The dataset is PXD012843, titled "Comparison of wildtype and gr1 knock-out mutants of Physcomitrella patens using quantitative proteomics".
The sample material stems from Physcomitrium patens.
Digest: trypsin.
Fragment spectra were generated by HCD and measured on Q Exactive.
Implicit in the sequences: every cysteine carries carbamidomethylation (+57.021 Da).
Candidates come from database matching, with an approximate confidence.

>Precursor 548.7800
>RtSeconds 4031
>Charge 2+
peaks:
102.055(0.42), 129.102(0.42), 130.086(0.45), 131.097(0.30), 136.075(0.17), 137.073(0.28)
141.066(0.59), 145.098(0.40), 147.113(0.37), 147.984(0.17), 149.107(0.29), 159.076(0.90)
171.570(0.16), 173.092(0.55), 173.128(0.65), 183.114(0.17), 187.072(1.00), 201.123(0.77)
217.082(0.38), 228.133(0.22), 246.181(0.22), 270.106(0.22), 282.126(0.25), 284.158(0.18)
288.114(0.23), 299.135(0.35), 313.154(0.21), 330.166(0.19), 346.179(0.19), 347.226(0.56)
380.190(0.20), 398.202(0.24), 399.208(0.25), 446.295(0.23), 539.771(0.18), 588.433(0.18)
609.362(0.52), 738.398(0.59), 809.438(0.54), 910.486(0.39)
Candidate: GETAEYVTVK
Confidence in the match: 99%
Other possibilities: nothing close
Modified residues: none
Formula: C48H77N11O18
Share of listed intensity explained: 68%
Backbone bonds with an ion: 8 of 9
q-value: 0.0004
Neutral mass: 1095.545 Da
Matched peaks:
  147.113 y1
  246.181 y2
  347.226 y3
  446.295 y4
  609.362 y5
  738.398 y6
  809.438 y7
  910.486 y8
  187.072 b2
  288.114 b3
  129.102 y1-H2O
  130.086 y1-NH3
  270.106 b3-H2O
  159.076 a2
  539.771 precursor-H2O 2+
  145.098 int TA-CO
  173.092 int TA
  173.128 int VT-CO
  183.114 int VT-H2O
  201.123 int VT
  102.055 imm(E)
  136.075 imm(Y)